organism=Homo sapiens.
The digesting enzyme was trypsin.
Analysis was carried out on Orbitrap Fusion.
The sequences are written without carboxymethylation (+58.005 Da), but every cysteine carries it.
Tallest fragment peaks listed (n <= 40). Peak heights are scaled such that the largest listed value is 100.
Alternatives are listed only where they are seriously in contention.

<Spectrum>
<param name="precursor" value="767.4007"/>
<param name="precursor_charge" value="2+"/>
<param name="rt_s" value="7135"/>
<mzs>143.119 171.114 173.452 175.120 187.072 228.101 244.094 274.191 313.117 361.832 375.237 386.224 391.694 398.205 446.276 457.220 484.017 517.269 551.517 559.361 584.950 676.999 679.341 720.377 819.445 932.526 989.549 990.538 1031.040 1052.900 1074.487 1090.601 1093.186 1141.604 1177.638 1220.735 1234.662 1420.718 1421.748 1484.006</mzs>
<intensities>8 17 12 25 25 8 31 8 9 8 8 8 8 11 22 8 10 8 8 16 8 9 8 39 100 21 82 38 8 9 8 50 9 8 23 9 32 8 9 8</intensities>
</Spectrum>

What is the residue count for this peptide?
Length: 15 residues.

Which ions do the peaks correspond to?
175.12 y1 +R | 274.19 y2 +V | 375.24 y3 +T | 446.28 y4 +A | 559.36 y5 +I | 720.38 y6 +C | 819.45 y7 +V | 932.53 y8 +I | 989.55 y9 +G | 1090.60 y10 +T | 1177.64 y11 +S | 1234.66 y12 +G | 1420.72 y14 +GE | 171.11 b2 +IG | 143.12 a2 | 187.07 GE internal | 244.09 GEG internal

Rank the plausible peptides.
IGEGSTGIVCIATVR - 99%

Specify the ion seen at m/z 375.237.
The ion y3 gives the peak at m/z 375.237; it corresponds to the last 3 residues (TVR), charge 1+.

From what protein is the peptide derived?
Serine/threonine-protein kinase PAK 4 (PAK4, O96013), residues 327 to 341.

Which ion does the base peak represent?
m/z: 819.445 | Ion: y7 | Description: the last 7 residues (VCIATVR), charge 1+

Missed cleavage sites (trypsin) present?
No missed cleavages.